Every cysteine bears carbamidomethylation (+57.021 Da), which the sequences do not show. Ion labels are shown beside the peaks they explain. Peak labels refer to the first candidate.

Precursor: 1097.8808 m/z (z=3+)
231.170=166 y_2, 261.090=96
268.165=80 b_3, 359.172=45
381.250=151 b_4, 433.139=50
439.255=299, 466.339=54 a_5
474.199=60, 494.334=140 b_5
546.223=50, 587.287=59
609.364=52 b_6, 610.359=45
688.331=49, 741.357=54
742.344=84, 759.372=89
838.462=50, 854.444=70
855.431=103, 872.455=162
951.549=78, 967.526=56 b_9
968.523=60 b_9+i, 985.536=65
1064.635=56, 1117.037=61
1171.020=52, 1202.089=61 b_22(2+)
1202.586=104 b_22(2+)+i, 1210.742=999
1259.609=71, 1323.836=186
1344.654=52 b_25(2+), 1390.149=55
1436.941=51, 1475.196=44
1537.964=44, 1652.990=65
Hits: {"GLPLIDPNFINPSQMHLPSDSEIGDMEIIV": "90%"}
Modified residues: none
Formula: C146H231N35O47S2
Probably co-isolated: LALNMDTLIPATALGVVELIK (2+), giving 759.372 b_7, 872.455 b_8, 985.536 b_9, 1210.742 y_12, 1537.964 y_15, 1652.990 y_16

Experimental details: Source species: Psylliodes chrysocephalus. Sample details: material: whole body, adult females (pool of 4). Peptides were produced with trypsin as the protease. Spectra were acquired by HCD fragmentation; the instrument was Q Exactive.